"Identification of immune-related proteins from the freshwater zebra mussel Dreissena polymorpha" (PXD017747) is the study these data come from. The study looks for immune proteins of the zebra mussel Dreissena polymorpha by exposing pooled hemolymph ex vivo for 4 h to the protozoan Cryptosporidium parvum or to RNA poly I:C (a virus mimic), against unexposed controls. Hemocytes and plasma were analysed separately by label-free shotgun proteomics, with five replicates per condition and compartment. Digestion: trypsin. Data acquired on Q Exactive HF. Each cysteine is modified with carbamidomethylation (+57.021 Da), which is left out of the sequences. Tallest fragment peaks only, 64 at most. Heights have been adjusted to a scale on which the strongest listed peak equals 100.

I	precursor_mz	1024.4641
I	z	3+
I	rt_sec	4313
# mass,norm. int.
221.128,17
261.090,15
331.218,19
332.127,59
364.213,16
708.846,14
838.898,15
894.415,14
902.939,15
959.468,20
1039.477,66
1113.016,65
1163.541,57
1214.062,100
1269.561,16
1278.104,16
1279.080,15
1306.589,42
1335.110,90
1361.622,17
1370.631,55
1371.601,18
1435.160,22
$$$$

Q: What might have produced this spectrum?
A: AMEAGGQTTFCLQMENMASQASPGIERR, probability 99%

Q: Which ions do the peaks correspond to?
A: 261.090 = internal-ME | 331.218 = y2 | 332.127 = b3 | 364.213 = y6(2+) | 708.846 = y13(2+) | 838.898 = y15(2+) | 894.415 = y16-NH3(2+) | 902.939 = y16(2+) | 959.468 = y17(2+) | 1039.477 = y18(2+) | 1113.016 = y19(2+) | 1163.541 = y20(2+) | 1214.062 = y21(2+) | 1269.561 = y22-NH3(2+) | 1278.104 = y22(2+) | 1306.589 = y23(2+) | 1335.110 = y24(2+) | 1361.622 = y25-H2O(2+) | 1370.631 = y25(2+) | 1435.160 = y26(2+)